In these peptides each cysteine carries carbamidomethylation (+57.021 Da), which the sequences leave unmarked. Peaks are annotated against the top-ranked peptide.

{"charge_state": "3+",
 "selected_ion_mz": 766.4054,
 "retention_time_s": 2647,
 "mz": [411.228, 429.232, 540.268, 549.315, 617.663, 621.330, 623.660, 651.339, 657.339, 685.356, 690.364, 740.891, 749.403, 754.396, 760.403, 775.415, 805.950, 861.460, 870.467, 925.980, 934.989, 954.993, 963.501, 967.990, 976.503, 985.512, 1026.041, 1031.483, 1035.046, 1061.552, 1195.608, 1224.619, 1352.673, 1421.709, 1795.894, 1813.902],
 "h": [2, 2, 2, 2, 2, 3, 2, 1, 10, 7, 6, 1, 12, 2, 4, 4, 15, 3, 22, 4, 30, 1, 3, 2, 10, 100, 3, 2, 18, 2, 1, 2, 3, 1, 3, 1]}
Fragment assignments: 549.315 -> y4 | 775.415 -> y6 +PE | 621.330 -> y9++ +YFR | 685.356 -> y10++ +Q | 749.403 -> y11++ +K | 805.950 -> y12++ +L | 870.467 -> y13++ +E | 934.989 -> y14++ +E | 985.512 -> y15++ +T | 1035.046 -> y16++ +V | 690.364 -> y16+++ | 429.232 -> b4 | 1061.552 -> y8-NH3 | 1224.619 -> y9-NH3 | 1352.673 -> y10-NH3 | 740.891 -> y11-NH3++ | 861.460 -> y13-H2O++ | 925.980 -> y14-H2O++ | 976.503 -> y15-H2O++ | 1026.041 -> y16-H2O++ | 411.228 -> b4-H2O | 540.268 -> b5-H2O | 760.403 -> precursor-H2O+++
Candidate sequences:
1. [Formyl]-SLVTEELKQYFRPEFLNR 0.55
2. S[Formyl]LVTEELKQYFRPEFLNR 0.35
The doubt is over which residue is modified.

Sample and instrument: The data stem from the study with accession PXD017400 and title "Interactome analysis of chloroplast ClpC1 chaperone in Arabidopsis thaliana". Sampled organism(s): Arabidopsis thaliana. Sample details: material: rosette leaf, StrepTactin affinity eluate. The protease used was trypsin. These spectra were measured on Q Exactive.